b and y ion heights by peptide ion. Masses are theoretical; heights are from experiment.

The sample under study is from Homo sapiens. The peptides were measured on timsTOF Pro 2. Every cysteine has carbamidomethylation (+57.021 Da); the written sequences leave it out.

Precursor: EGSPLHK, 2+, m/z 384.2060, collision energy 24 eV
284.172:100% y2
397.256:36% y3
494.309:83% y4
581.341:42% y5
621.299:51% b6
638.362:87% y6

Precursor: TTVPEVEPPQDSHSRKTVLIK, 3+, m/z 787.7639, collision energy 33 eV
701.492:66% y6
756.377:77% b7
803.457:82% y14^2
867.979:81% y15^2
917.513:66% y16^2
982.034:98% y17^2
1030.560:100% y18^2
1080.095:39% y19^2

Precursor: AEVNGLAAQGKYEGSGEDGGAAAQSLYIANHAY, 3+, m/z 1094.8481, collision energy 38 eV
471.220:50% b5
504.220:14% y4
575.257:53% y5
584.304:27% b6
655.341:53% b7
688.341:61% y6
726.378:43% b8
831.392:26% b17^2
851.405:45% y7
854.437:70% b9
888.905:63% b18^2
904.416:100% y18^2
917.416:51% b19^2
964.489:64% y8
981.445:54% b21^2
1016.964:31% b22^2
1051.521:22% y9
1116.512:47% b24^2
1160.028:63% b25^2
1179.579:34% y10
1216.570:64% b26^2
1298.102:93% b27^2
1314.602:11% y26^2
1321.654:34% y12
1354.644:11% b28^2
1392.691:62% y13

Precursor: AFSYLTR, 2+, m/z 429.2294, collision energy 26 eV
219.113:24% b2
276.167:25% y2
306.145:9% b3
389.251:28% y3
552.314:28% y4
639.346:100% y5
683.340:13% b6
786.414:20% y6

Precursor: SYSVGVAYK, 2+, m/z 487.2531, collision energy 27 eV
251.103:7% b2
310.176:5% y2
338.135:11% b3
381.213:7% y3
480.282:1% y4
494.225:5% b5
537.303:22% y5
593.293:3% b6
636.372:17% y6
664.330:6% b7
723.404:100% y7
886.467:3% y8

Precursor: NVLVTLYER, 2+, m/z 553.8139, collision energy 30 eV
214.119:9% b2
327.203:17% b3
426.271:9% b4
467.225:14% y3
527.319:3% b5
580.309:16% y4
681.357:82% y5
780.425:93% y6
803.466:15% b7
893.509:100% y7
992.578:11% y8

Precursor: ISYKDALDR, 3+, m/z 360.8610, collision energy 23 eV
359.198:41% y6^2
403.230:45% y3
474.267:25% y4
484.246:60% y8^2
589.294:100% y5
717.389:91% y6

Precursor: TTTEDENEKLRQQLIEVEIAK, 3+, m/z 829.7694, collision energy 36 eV
203.103:95% b2
331.234:100% y3
433.193:10% b4
460.277:85% y4
548.220:76% b5
659.318:54% b11^2
677.262:36% b6
720.433:86% y12^2
723.347:62% b12^2
801.472:27% y7
843.918:32% b14^2
900.460:89% b15^2
920.348:33% b8
964.982:84% b16^2
1028.058:55% y17^2
1048.443:10% b9
1079.037:47% b18^2
1135.579:64% b19^2
1143.103:25% y19^2
1171.098:53% b20^2

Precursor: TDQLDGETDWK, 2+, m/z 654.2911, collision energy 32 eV
217.082:46% b2
333.192:37% y2
345.140:46% b3
448.219:25% y3
458.225:31% b4
549.267:57% y4
573.251:17% b5
678.309:28% y5
735.331:75% y6
759.316:27% b7
850.358:100% y7
860.363:19% b8
963.442:78% y8
975.390:5% b9
1091.500:20% y9
1161.469:17% b10
1206.527:12% y10

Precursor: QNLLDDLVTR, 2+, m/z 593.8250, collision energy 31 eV
243.109:13% b2
276.167:22% y2
356.193:34% b3
375.235:25% y3
469.277:11% b4
488.319:18% y4
584.304:15% b5
603.346:56% y5
718.373:100% y6
812.415:17% b7
831.457:33% y7
944.541:25% y8
1012.531:3% b9
1058.584:11% y9

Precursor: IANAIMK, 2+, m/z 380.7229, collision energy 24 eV
278.153:91% y2
299.171:100% b3
370.208:69% b4
391.237:49% y3
462.274:65% y4
576.317:69% y5
614.333:24% b6
647.354:94% y6

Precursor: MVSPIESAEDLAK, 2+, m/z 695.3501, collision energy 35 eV
231.116:82% b2
318.148:100% b3
331.234:65% y3
415.201:77% b4
446.261:46% y4
646.341:95% y6
657.328:84% b6
733.373:61% y7
862.415:63% y8
975.499:13% y9
1059.466:34% b10
1072.552:76% y10
1159.584:65% y11
1258.652:49% y12

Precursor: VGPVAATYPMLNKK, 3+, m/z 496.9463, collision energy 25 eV
254.150:11% b3
275.208:19% y2
353.218:27% b4
365.718:54% y6^2
389.251:21% y3
424.255:39% b5
447.249:30% y7^2
495.293:23% b6
497.773:23% y8^2
502.335:15% y4
533.292:65% y9^2
568.810:36% y10^2
596.340:28% b7
618.344:15% y11^2
633.375:36% y5
666.871:20% y12^2
695.382:52% y13^2
730.428:100% y6
759.404:14% b8
893.491:67% y7
994.539:11% y8
1065.576:20% y9
1136.613:23% y10

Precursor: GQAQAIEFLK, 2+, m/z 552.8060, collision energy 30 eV
257.124:7% b3
260.197:5% y2
385.183:8% b4
407.265:7% y3
456.220:19% b5
536.308:30% y4
569.304:6% b6
649.392:35% y5
698.347:5% b7
720.429:62% y6
845.415:6% b8
848.488:37% y7
919.525:100% y8
958.499:1% b9